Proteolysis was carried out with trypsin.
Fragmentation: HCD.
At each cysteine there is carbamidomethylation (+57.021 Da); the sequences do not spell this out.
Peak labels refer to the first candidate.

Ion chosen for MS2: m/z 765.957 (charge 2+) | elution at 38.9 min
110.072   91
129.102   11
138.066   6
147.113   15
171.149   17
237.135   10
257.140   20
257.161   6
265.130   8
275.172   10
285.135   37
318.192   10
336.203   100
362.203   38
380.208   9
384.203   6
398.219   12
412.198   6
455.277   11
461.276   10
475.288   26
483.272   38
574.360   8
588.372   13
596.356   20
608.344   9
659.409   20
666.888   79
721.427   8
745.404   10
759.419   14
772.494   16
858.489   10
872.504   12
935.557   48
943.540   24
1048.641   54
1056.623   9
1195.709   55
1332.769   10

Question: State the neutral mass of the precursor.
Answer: It is 1529.899 Da, since (m/z − 1.00728) × 2 gives that value.

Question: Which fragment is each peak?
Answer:
147.113 y1 +K
275.172 y2 +Q
362.203 y3 +S
475.288 y4 +L
588.372 y5 +I
659.409 y6 +A
772.494 y7 +I
935.557 y8 +Y
1048.641 y9 +I
1195.709 y10 +F
1332.769 y11 +H
666.888 y11++
336.203 b3 +VVH
483.272 b4 +F
596.356 b5 +I
759.419 b6 +Y
872.504 b7 +I
943.540 b8 +A
1056.623 b9 +I
129.102 y1-H2O
257.161 y2-H2O
318.192 b3-H2O
171.149 a2
455.277 a4
237.135 internal VH
257.140 internal HF-CO
285.135 internal HF
384.203 internal VHF
398.219 internal HFI
461.276 internal IYIA
110.072 immonium H

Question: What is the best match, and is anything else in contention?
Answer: VVHFIYIAILSQK
Confidence in the match: 0.99
Also possible: none

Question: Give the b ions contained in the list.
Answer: b3, b4, b5, b6, b7, b8 and b9.